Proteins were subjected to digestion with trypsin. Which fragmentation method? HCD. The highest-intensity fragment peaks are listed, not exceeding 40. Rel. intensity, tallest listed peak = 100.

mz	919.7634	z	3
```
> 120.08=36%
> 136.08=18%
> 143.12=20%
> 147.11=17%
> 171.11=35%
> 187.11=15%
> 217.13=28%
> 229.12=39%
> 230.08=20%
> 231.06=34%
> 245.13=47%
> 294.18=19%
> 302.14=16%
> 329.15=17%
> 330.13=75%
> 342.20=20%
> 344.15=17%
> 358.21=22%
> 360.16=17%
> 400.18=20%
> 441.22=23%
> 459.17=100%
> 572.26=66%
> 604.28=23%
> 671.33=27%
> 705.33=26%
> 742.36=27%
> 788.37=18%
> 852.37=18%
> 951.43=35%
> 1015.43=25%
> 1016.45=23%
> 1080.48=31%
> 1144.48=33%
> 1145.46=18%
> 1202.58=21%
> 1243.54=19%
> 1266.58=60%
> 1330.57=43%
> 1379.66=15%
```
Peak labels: 147.11 [y1+ +K]; 294.18 [y2+ +F]; 441.22 [y3+ +M(ox)]; 604.28 [y4+ +Y]; 705.33 [y5+ +T]; 852.37 [y6+ +M(ox)]; 1015.43 [y7+ +Y]; 1144.48 [y8+ +E]; 1243.54 [y9+ +V]; 1330.57 [y10+ +S]; 231.06 [b2+ +DD]; 330.13 [b3+ +V]; 459.17 [b4+ +E]; 572.26 [b5+ +L]; 671.33 [b6+ +V]; 742.36 [b7+ +A]; 788.37 [y6-CH4SO+]; 951.43 [y7-CH4SO+]; 1080.48 [y8-CH4SO+]; 1266.58 [y10-CH4SO+]; 1379.66 [y11-CH4SO+]; 302.14 [a3+]; 143.12 [internal VA-CO]; 171.11 [internal VA]; 187.11 [internal SV]; 217.13 [internal PF-CO]; 229.12 [internal VE]; 230.08 [internal ND]; 245.13 [internal PF]; 329.15 [internal VND]; 342.20 [internal VEL]; 344.15 [internal DVE]; 358.21 [internal PFI]; 360.16 [internal DPF]; 400.18 [internal AVND]; 120.08 [F immonium]; 136.08 [Y immonium]
Rank 1: DDVELVAVNDPFISVEYM(ox)TYM(ox)FK
Assignment confidence: almost certain, 99%
Formula: C125H185N25O41S2 | Calculated mass: 2756.2601 Da | Mass error: +3.0 ppm | Intensity explained: 95% | Order not shown by the fragments: V8-I13